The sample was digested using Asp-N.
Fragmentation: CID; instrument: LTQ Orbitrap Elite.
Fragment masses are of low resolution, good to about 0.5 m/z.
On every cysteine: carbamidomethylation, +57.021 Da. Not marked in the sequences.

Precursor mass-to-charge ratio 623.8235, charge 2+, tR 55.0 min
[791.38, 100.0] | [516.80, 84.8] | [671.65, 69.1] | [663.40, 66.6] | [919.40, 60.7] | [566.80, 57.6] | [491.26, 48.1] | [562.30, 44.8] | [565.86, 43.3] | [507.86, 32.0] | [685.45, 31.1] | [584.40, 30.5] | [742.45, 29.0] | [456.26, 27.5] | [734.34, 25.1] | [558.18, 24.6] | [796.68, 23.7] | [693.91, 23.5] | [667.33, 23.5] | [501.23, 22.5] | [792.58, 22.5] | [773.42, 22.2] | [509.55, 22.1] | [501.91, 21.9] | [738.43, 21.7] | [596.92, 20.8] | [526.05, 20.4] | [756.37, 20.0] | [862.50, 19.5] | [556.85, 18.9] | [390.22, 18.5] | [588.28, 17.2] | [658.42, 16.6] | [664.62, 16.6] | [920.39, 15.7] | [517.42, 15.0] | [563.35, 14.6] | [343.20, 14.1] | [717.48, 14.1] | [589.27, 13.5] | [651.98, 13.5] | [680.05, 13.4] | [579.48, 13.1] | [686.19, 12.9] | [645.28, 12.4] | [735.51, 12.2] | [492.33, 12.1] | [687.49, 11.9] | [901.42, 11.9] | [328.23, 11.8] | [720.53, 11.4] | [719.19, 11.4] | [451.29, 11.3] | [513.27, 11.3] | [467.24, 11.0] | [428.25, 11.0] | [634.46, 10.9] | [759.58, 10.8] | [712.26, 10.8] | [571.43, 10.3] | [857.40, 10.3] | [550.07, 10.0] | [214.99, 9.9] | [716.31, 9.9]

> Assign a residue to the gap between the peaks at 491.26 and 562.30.
The interval measures 71.04 and matches alanine (A), residue mass 71.04.

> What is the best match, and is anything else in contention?
DVIGAGATATTNR (99%)

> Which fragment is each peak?
y3 390.22 | y4 491.26 | y5 562.30 | y6 663.40 | y7 734.34 | y8 791.38 | y9 862.50 | y10 919.40 | y11²⁺ 516.80 | y12²⁺ 566.80 | b2 214.99 | b3 328.23 | b5 456.26 | b6 513.27 | b7 584.40 | b8 685.45 | b9 756.37 | b10 857.40 | y8-H2O 773.42 | y10-H2O 901.42 | b8-H2O 667.33 | b9-H2O 738.43 | a5 428.25 | y4 isotope 492.33 | y5 isotope 563.35 | y7 isotope 735.51 | y10 isotope 920.39

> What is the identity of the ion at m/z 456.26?
It is b5 at m/z 456.26: the first 5 residues (DVIGA), charge 1+.

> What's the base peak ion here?
It is y8 at m/z 791.38: the last 8 residues (GATATTNR), charge 1+.

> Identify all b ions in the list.
b2, b3, b5, b6, b7, b8, b9 and b10.